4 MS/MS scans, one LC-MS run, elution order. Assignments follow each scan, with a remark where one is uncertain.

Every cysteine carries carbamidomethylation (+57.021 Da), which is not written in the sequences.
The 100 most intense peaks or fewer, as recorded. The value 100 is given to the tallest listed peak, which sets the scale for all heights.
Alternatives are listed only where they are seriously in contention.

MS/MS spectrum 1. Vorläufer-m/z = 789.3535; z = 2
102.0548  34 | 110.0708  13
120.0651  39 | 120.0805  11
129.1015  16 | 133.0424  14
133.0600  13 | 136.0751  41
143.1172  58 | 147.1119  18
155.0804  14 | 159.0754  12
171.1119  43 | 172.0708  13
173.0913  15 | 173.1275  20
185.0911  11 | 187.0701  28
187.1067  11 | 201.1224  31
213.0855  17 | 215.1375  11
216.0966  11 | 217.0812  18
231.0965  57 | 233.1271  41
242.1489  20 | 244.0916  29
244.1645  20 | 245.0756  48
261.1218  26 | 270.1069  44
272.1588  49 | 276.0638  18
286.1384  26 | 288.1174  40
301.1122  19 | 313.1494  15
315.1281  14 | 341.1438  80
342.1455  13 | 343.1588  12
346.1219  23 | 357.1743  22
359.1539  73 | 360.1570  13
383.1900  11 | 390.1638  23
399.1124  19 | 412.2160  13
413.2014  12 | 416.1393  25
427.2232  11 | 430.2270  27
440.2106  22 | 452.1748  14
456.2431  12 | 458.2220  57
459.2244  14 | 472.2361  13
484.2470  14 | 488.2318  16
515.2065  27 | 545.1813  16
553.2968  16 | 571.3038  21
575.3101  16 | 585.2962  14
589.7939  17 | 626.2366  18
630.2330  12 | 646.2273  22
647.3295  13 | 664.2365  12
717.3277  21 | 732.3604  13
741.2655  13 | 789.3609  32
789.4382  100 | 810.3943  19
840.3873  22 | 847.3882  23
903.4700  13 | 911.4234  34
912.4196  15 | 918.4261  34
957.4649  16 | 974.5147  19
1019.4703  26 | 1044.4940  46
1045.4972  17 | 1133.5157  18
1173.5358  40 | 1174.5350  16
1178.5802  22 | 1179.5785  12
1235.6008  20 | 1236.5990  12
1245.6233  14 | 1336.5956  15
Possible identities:
1. GETAVLQDVGNEDET at M+1	near certain
Monoisotopic mass: 1575.6900 Da
Cleavages seen: 7 of 14
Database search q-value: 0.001
Assigned peaks:
120.0651 y1
664.2365 y6
187.0701 b2
288.1174 b3
359.1539 b4
458.2220 b5
571.3038 b6
102.0548 y1-H2O
231.0965 y2-H2O
346.1219 y3-H2O
646.2273 y6-H2O
270.1069 b3-H2O
341.1438 b4-H2O
440.2106 b5-H2O
553.2968 b6-H2O
159.0754 a2
430.2270 a5
272.1588 int. TAV
301.1122 int. GNE
343.1588 int. QDV
357.1743 int. LQD
416.1393 int. GNED
456.2431 int. VLQD
342.1455 b4-H2O iso1
360.1570 b4 iso1
459.2244 b5 iso1

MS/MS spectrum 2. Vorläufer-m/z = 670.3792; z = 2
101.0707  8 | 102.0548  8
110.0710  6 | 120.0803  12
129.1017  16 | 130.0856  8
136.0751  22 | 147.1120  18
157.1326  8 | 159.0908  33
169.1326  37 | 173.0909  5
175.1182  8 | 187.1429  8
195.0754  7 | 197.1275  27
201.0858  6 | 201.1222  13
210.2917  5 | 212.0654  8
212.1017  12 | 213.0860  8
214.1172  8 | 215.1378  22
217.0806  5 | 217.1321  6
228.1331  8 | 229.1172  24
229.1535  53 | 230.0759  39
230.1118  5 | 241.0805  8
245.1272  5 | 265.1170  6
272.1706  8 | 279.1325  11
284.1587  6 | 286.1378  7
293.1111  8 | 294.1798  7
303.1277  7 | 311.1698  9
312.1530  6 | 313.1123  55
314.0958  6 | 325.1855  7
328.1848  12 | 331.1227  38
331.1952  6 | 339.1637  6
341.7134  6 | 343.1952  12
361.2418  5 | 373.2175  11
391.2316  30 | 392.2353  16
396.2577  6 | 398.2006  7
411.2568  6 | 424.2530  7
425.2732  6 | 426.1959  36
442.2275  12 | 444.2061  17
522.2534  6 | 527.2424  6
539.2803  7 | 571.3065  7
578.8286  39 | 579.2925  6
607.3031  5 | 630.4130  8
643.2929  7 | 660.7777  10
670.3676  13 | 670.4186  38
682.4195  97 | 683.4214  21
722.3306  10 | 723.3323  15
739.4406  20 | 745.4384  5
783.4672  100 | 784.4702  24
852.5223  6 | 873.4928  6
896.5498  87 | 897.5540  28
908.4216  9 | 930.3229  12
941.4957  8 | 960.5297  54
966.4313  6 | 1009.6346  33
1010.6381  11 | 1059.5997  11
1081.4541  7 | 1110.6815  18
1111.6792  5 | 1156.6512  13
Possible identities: no peptide assigned

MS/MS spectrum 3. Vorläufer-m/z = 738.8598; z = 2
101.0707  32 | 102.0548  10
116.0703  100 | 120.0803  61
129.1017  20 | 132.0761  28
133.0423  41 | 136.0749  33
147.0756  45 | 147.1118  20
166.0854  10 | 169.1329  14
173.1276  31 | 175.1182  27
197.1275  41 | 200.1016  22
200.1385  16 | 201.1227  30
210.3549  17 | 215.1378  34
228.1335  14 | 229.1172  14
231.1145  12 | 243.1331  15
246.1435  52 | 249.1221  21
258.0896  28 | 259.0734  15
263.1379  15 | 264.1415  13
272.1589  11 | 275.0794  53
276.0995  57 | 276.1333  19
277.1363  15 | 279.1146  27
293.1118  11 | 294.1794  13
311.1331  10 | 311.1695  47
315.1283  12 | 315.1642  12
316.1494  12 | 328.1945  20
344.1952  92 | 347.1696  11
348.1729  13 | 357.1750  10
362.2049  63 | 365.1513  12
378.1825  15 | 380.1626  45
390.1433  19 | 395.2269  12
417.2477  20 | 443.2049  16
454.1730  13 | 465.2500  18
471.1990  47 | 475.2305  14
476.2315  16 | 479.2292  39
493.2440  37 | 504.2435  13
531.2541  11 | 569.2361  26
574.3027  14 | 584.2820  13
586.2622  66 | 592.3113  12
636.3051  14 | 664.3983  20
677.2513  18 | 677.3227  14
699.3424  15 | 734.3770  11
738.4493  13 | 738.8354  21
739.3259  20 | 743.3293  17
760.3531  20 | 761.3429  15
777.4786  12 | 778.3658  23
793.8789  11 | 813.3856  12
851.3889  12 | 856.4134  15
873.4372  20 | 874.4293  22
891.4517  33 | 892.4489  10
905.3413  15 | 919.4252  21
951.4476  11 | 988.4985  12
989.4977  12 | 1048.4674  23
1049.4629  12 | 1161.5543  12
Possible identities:
1. LGTNYTQLPVNCP	near certain
Monoisotopic mass: 1475.7079 Da
Cleavages seen: 7 of 12
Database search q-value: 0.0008
Peptide ends: one end was not made by the enzyme
Assigned peaks:
116.0703 y1
276.0995 y2
390.1433 y3
586.2622 y5
699.3424 y6
272.1589 b3
778.3658 b7
891.4517 b8
988.4985 b9
258.0896 y2-H2O
471.1990 y4-H2O
569.2361 y5-NH3
531.2541 b5-H2O
760.3531 b7-H2O
761.3429 b7-NH3
873.4372 b8-H2O
874.4293 b8-NH3
311.1695 int. PVN
101.0707 Imm-Q
133.0423 Imm-C(cam)
136.0749 Imm-Y
892.4489 b8 iso1
989.4977 b9 iso1

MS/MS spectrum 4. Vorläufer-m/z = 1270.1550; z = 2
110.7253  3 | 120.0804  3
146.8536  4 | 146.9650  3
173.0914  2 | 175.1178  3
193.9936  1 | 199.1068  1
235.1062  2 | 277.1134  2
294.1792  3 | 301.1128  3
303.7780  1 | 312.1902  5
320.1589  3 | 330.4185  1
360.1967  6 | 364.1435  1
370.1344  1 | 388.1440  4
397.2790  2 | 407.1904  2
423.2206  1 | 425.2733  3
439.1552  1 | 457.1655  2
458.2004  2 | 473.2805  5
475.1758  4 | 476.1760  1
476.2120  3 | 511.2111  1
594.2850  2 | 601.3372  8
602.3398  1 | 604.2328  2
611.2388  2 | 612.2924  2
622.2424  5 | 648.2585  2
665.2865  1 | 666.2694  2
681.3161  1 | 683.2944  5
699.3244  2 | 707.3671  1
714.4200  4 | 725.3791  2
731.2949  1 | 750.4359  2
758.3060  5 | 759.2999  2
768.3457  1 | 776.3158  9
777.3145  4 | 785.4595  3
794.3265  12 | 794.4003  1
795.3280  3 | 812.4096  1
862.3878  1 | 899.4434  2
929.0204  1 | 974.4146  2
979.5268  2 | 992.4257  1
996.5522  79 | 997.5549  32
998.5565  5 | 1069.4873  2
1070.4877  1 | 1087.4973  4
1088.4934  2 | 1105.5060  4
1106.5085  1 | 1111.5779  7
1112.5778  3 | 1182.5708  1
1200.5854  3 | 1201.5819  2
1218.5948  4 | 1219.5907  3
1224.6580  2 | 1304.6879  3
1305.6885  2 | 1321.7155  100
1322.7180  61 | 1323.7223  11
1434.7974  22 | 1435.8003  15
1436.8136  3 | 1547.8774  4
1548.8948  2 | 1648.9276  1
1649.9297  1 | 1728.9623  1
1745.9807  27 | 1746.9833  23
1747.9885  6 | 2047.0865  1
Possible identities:
1. TAFSSN(+0.98)GQPTIIPLDPNAIQLGQR	very likely
2. TAFSSNGQ(+0.98)PTIIPLDPNAIQLGQR	long shot
Too few site-determining ions to place the modification firmly.
Monoisotopic mass: 2538.3078 Da
Cleavages seen: 18 of 23
Assigned peaks (best match):
175.1178 y1
360.1967 y3
473.2805 y4
601.3372 y5
714.4200 y6
785.4595 y7
996.5522 y9
1111.5779 y10
1224.6580 y11
1321.7155 y12
1434.7974 y13
1547.8774 y14
1648.9276 y15
1745.9807 y16
173.0914 b2
320.1589 b3
407.1904 b4
666.2694 b7
794.3265 b8
992.4257 b10
1105.5060 b11
1218.5948 b12
979.5268 y9-NH3
1304.6879 y12-NH3
1728.9623 y16-NH3
476.2120 b5-H2O
648.2585 b7-H2O
776.3158 b8-H2O
974.4146 b10-H2O
1087.4973 b11-H2O
1200.5854 b12-H2O
199.1068 int. PT
235.1062 int. FS
294.1792 int. PTI-H2O
301.1128 int. N(+0.98)GQ
312.1902 int. PTI
388.1440 int. SN(+0.98)GQ
423.2206 int. PLDP
425.2733 int. PTII
120.0804 Imm-F
602.3398 y5 iso1
777.3145 b8-H2O iso1
795.3280 b8 iso1
997.5549 y9 iso1
998.5565 y9 iso2
1088.4934 b11-H2O iso1
1106.5085 b11 iso1
1112.5778 y10 iso1
1201.5819 b12-H2O iso1
1219.5907 b12 iso1
1305.6885 y12-NH3 iso1
1322.7180 y12 iso1
1323.7223 y12 iso2
1435.8003 y13 iso1
1436.8136 y13 iso2
1649.9297 y15 iso1
1746.9833 y16 iso1
1747.9885 y16 iso2

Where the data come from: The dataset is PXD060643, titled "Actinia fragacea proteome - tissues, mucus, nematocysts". Material from Actinia fragacea was analysed. Recorded for this sample: extract: SDT buffer protein extract, trypsin digest. The digesting enzyme was trypsin. For these measurements the instrument was Q Exactive HF and fragmentation was done by HCD.